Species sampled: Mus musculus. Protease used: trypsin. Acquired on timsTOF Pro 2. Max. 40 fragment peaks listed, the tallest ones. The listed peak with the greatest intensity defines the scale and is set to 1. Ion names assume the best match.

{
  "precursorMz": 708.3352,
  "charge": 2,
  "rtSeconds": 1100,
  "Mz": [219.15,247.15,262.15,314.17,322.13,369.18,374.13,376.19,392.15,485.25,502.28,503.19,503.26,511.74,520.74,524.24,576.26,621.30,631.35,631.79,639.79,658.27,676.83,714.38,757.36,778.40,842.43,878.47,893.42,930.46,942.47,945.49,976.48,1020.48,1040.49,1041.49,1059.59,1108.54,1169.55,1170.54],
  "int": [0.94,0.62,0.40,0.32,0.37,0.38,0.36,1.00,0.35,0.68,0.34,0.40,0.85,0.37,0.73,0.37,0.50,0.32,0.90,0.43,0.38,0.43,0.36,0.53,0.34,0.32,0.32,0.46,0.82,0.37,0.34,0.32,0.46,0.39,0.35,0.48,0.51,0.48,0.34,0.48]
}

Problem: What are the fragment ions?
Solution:
a2	219.15
b2	247.15
b3	376.19
y4-H2O	485.25
y4	503.26
y8-H2O 2+	511.74
y8 2+	520.74
y9-H2O 2+	576.26
y5	631.35
y6	778.40
y7	893.42
y8	1040.49
y9	1169.55
y9 isotope	1170.54

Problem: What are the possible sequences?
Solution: FVEFDM(ox)KPVC(cam)K (prob. 0.99)

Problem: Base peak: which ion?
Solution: m/z 376.19 is identified as b3, representing the first 3 residues (FVE), charge 1+.

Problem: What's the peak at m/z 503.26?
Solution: The peak at m/z 503.26 is assigned to y4, which represents the last 4 residues (PVCK), charge 1+.

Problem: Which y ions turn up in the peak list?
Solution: y4, y5, y6, y7, y8 and y9.

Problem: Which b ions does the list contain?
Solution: b2 and b3.